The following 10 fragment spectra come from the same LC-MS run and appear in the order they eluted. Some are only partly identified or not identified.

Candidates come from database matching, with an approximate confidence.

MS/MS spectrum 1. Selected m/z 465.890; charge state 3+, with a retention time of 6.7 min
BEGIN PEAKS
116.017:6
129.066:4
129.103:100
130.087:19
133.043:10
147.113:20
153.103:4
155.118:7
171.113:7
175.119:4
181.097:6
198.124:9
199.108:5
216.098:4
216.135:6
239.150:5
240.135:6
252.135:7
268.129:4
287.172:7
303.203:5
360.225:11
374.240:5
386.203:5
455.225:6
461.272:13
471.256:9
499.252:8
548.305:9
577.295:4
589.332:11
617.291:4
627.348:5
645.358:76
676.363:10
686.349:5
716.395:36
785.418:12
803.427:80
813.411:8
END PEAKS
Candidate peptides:
1. KQESSC[Carbamidomethyl]SSQNIK | probable, 90%
Molecular formula: C54H94N18O23S | Monoisotopic mass: 1394.6460 Da | Explained intensity: 35%
Identified fragments:
- y_1-H2O, 129.103
- y_1-NH3, 130.087
- imm C(cam), 133.043
- y_1, 147.113
- b_2-H2O, 239.150
- b_2-NH3, 240.135
- y_3, 374.240
- b_3, 386.203
- b_4-H2O, 455.225
- y_5, 589.332
- y_6, 676.363
Probable second peptide in the scan: KSAPSTGGVK [z=2] - b_2 216.135, b_3 287.172, y_3 303.203, y_4 360.225, y_5 461.272, b_5 471.256, y_6 548.305, y_7 645.358, b_8 686.349, y_8 716.395, b_9 785.418, y_9 803.427

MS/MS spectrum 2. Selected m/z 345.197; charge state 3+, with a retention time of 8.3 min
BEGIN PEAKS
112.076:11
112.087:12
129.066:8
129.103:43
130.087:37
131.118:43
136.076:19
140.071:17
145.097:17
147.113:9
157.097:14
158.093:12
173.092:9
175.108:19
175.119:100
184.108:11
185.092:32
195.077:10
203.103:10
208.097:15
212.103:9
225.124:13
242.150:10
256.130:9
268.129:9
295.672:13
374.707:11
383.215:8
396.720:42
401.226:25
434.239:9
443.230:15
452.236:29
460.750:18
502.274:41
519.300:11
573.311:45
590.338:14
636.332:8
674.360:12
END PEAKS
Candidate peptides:
1. LQTTATSRR | secure, 99%
Molecular formula: C41H76N16O15 | Monoisotopic mass: 1032.5676 Da | Explained intensity: 60%
Identified fragments:
- imm R-NH3, 112.087
- internal TA-CO, 145.097
- y_1-NH3, 158.093
- internal TA, 173.092
- internal TT-CO, 175.108
- y_1, 175.119
- internal TT-H2O, 185.092
- internal TT, 203.103
- b_2-NH3, 225.124
- b_2, 242.150
- y_5++, 295.672
- y_7++, 396.720
- y_3-NH3, 401.226
- y_8-NH3++, 452.236
- y_8++, 460.750
- y_4-NH3, 502.274
- y_4, 519.300
- y_5-NH3, 573.311
- y_5, 590.338
- y_6-NH3, 674.360

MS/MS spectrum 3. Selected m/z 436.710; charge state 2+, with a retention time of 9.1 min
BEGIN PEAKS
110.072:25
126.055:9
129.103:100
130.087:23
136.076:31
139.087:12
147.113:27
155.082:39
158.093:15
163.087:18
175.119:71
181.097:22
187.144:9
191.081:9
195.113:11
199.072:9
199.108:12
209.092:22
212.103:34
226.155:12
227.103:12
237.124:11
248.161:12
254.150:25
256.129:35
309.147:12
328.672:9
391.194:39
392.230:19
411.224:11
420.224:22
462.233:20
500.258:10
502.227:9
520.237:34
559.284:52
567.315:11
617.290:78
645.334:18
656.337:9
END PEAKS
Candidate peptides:
1. ESPPSAER | secure, 99%
Molecular formula: C35H57N11O15 | Monoisotopic mass: 871.4036 Da | Explained intensity: 19%
Identified fragments:
- y_1-NH3, 158.093
- y_1, 175.119
- b_2-H2O, 199.072
- y_6++, 328.672
- y_4, 462.233
- y_5, 559.284
- y_6, 656.337

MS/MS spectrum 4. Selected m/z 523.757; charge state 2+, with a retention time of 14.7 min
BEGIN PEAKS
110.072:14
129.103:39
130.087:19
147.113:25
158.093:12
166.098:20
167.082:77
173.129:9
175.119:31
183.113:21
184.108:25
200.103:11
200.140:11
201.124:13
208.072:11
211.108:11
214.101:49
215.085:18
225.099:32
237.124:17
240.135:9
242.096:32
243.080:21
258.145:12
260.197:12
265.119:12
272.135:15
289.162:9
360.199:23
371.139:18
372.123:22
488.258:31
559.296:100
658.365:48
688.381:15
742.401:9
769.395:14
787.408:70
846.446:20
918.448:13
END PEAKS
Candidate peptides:
1. QMEVAQANR | secure, 99%
Molecular formula: C41H71N15O15S | Monoisotopic mass: 1045.4975 Da | Explained intensity: 48%
Identified fragments:
- y_1-NH3, 158.093
- y_1, 175.119
- internal AQ, 200.103
- b_2-H2O, 242.096
- b_2-NH3, 243.080
- y_2-NH3, 272.135
- y_2, 289.162
- y_3, 360.199
- b_3-H2O, 371.139
- b_3-NH3, 372.123
- y_4, 488.258
- y_5, 559.296
- y_6, 658.365
- y_7-H2O, 769.395
- y_7, 787.408
- y_8, 918.448

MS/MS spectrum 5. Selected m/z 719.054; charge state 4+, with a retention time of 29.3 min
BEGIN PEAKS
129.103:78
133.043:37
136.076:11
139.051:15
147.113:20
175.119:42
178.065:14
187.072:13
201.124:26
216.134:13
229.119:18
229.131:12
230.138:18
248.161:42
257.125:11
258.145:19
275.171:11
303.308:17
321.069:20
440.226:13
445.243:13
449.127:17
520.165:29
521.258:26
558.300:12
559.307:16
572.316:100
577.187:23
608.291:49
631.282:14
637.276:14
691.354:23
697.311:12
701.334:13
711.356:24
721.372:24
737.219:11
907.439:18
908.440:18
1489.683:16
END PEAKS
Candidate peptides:
1. C[Carbamidomethyl]C[Carbamidomethyl]QAGC[Carbamidomethyl]SSVC[Carbamidomethyl]SKPNGPSEGELSGTDTK | probable, 90%
Molecular formula: C110H181N35O47S4 | Monoisotopic mass: 2872.1732 Da | Explained intensity: 48%
Identified fragments:
- y_1-H2O, 129.103
- a_1, 133.043
- y_1, 147.113
- y_2, 248.161
- internal QAG, 257.125
- internal LSG, 258.145
- b_2, 321.069
- b_3, 449.127
- b_4, 520.165
- y_5, 521.258
- b_5, 577.187
- y_6, 608.291
- y_7, 721.372
- b_6, 737.219
- y_9, 907.439
- y_9 iso1, 908.440

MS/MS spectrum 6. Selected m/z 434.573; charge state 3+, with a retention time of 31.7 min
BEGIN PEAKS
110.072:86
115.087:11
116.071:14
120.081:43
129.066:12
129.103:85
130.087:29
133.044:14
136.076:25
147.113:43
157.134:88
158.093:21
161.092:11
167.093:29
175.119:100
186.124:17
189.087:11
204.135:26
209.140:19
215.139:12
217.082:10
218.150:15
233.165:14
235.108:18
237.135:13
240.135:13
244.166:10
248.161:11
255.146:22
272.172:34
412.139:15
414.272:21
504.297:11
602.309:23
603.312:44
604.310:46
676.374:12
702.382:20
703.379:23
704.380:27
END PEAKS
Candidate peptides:
1. TSELEKEAPLGK | probable, 90%
Molecular formula: C56H96N14O21 | Monoisotopic mass: 1300.6874 Da | Explained intensity: 22%
Identified fragments:
- y_1-H2O, 129.103
- y_1-NH3, 130.087
- y_1, 147.113
- a_2, 161.092
- y_2-H2O, 186.124
- b_2, 189.087
- y_2, 204.135
- y_4, 414.272

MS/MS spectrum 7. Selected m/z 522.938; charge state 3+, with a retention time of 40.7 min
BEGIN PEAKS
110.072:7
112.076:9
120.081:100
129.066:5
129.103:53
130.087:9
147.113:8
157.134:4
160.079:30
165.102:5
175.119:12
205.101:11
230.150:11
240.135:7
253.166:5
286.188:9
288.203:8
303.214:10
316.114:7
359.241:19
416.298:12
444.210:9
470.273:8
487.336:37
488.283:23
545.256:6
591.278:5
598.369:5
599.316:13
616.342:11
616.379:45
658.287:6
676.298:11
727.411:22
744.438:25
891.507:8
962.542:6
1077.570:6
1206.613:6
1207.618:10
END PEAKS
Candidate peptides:
1. MTKEDAFQEAIRK | secure, 99%
Molecular formula: C67H111N19O22S | Monoisotopic mass: 1565.7872 Da | Explained intensity: 70%
Identified fragments:
- imm F, 120.081
- y_1-H2O, 129.103
- y_1-NH3, 130.087
- y_1, 147.113
- a_2, 205.101
- internal TK, 230.150
- y_2-NH3, 286.188
- y_2, 303.214
- internal EDA, 316.114
- y_3, 416.298
- internal KEDA, 444.210
- internal EAIR, 470.273
- y_4, 487.336
- y_5-H2O, 598.369
- y_5, 616.379
- b_6-H2O, 658.287
- b_6, 676.298
- y_6-NH3, 727.411
- y_6, 744.438
- y_7, 891.507
- y_8, 962.542
- y_9, 1077.570
- y_10, 1206.613

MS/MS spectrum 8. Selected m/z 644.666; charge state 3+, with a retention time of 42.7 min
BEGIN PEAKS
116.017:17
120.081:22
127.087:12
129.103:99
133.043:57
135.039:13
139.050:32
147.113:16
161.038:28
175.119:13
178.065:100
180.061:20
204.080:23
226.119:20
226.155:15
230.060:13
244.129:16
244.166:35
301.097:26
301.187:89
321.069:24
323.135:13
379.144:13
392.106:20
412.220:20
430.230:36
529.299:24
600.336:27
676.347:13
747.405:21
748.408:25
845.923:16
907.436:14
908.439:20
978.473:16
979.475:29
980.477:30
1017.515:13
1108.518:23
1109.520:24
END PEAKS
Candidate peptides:
1. LQDLKDRLEQSESTNR | uncertain, 60%
Identified fragments:
- y_1, 175.119
- y_14++, 845.923
Probable second peptide in the scan: C[Carbamidomethyl]C[Carbamidomethyl]AADDKEAC[Carbamidomethyl]FAVEGPK [z=3] - y_1 147.113, y_2 244.166, y_3 301.187, b_2 321.069, b_3 392.106, y_4 430.230, y_5 529.299, y_6 600.336, y_7 747.405, y_8 907.436, y_9 978.473

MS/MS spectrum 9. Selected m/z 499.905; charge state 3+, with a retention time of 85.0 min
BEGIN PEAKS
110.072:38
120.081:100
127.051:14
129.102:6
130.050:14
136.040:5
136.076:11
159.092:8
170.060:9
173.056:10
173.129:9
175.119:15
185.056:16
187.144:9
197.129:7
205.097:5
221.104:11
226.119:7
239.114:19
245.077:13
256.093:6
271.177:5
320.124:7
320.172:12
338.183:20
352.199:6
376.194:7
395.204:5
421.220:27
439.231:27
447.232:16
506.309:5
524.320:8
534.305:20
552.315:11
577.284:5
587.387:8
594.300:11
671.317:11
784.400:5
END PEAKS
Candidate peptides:
1. FPQLDDTSFANSR | probable, 90%
Molecular formula: C65H96N18O23 | Monoisotopic mass: 1496.6896 Da | Explained intensity: 28%
Identified fragments:
- imm F, 120.081
- y_1, 175.119
- y_3, 376.194
- y_4, 447.232
- y_5-NH3, 577.284
- y_5, 594.300

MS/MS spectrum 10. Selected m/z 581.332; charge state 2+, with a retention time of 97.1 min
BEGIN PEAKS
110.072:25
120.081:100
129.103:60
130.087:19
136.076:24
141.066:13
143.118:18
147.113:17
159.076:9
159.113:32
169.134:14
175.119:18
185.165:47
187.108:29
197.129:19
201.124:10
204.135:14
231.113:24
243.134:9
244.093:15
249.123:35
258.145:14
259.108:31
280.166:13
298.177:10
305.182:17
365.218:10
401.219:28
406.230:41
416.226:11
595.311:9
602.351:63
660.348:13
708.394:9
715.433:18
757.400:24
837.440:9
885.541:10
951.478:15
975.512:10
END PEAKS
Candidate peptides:
1. EFGILPVTTGK | secure, 99%
Molecular formula: C54H88N12O16 | Monoisotopic mass: 1160.6441 Da | Explained intensity: 60%
Identified fragments:
- imm F, 120.081
- y_1-H2O, 129.103
- y_1-NH3, 130.087
- internal TG-H2O, 141.066
- y_1, 147.113
- internal TG, 159.076
- internal PV-CO, 169.134
- y_2-NH3, 187.108
- internal PV, 197.129
- internal VT, 201.124
- y_2, 204.135
- a_2, 249.123
- b_2-H2O, 259.108
- internal PVT-H2O, 280.166
- internal PVT, 298.177
- y_3, 305.182
- y_4, 406.230
- y_6, 602.351
- y_7, 715.433
- y_9, 885.541

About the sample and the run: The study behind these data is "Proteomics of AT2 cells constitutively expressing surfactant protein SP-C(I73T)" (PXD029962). The sample under study is from Mus musculus. AT2 cells isolated, proteins extracted by MPLEx, reduced, alkylated, trypsin digested, C18 desalted; nanoLC (70 cm C18) on Q Exactive HF-X, data-dependent HCD, label-free. Conditions of this sample: strain: C57BL/6J; material: isolated lung alveolar type 2 cells; genotype: wild type (WT/CreERT). The proteins underwent trypsin digestion. Fragment ions were generated by HCD.